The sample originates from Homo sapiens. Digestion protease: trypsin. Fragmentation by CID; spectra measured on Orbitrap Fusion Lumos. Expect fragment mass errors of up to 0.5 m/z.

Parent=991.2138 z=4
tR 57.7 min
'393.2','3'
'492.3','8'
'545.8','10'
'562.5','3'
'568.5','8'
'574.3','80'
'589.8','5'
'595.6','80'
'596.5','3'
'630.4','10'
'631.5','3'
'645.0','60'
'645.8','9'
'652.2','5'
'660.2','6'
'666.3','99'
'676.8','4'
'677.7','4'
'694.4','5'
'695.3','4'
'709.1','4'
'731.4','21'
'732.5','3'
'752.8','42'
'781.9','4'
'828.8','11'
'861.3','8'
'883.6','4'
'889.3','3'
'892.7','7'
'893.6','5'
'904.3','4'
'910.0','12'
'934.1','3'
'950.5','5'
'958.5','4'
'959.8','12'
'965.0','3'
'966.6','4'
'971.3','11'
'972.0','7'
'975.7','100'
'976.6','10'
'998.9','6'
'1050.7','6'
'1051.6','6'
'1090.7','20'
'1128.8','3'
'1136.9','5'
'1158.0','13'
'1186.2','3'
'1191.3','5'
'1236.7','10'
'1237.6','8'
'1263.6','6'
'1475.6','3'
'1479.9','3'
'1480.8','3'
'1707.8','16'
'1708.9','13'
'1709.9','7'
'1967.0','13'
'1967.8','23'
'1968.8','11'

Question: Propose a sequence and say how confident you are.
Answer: [TMT6plex]-YVPSGTTDADQDLDGSDPDGPGRPRPEQDTLTGM[Oxidation]R [99%]

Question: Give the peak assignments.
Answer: b1 (393.2); b2 (492.3); y18^3 (666.3); y6 (694.4); y12^2 (709.1); y21^3 (752.8); y23^3 (828.8); y16^2 (892.7); b8 (1050.7); b10 (1236.7); b10 M+1 (1237.6); b12 (1479.9); b12 M+1 (1480.8); b14 (1707.8); b17 (1967.0)

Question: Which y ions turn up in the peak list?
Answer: y6, y12, y16, y18, y21 and y23.

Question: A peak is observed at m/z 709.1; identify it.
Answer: Peak m/z 709.1 -> y12^2: the last 12 residues (PRPEQDTLTGMR), charge 2+.

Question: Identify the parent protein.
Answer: Mesoderm induction early response protein 2 (MIER2, Q8N344), residues 364 to 398.